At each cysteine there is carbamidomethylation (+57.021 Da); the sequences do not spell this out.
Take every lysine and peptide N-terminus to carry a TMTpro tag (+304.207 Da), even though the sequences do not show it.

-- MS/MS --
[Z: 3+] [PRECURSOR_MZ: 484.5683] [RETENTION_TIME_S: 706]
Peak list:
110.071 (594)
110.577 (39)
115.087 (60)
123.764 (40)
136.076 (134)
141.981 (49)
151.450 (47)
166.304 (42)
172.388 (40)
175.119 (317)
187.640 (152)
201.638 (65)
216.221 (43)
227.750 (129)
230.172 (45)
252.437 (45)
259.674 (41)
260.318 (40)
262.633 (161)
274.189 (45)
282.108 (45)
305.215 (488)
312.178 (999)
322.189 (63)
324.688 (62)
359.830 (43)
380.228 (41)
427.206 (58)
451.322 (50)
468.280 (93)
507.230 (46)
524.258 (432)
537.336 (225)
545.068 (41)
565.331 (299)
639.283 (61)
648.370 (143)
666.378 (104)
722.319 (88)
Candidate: PYTM[Oxidation]DPDHR, confident, 99%
PTMs: oxidation on M4
Mass error: -0.3 ppm
Bond coverage: 7 of 8
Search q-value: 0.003
Source protein: AP-3 complex subunit beta-1 (AP3B1, O00203)
Location: 290-298
Species: Homo sapiens
Observed mass: 1450.683 Da
Assigned peaks:
| m/z | ion |
|---|---|
| 175.119 | y1 |
| 312.178 | y2 |
| 427.206 | y3 |
| 524.258 | y4 |
| 262.633 | y4++ |
| 639.283 | y5 |
| 565.331 | b2 |
| 666.378 | b3 |
| 507.230 | y4-NH3 |
| 722.319 | y6-CH4SO |
| 648.370 | b3-H2O |
| 537.336 | a2 |
| 110.071 | imm. H |
| 136.076 | imm. Y |
| 305.215 | tag ion |

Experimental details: The sample derives from Homo sapiens. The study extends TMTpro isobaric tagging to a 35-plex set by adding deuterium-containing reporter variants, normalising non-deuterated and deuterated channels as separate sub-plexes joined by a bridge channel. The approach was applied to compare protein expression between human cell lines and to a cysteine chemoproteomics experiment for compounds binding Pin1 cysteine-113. Cell lysis in 8 M urea/EPPS, reduction (TCEP), alkylation (iodoacetamide), chloroform-methanol precipitation, Lys-C/trypsin digestion, TMTpro/TMTproD labelling with bridge channel, pooling, Sep-Pak desalting; Orbitrap Exploris 480 / Eclipse LC-MS/MS. Recorded for this sample: material: cells. The digest was prepared with trypsin. Fragmentation was carried out by HCD.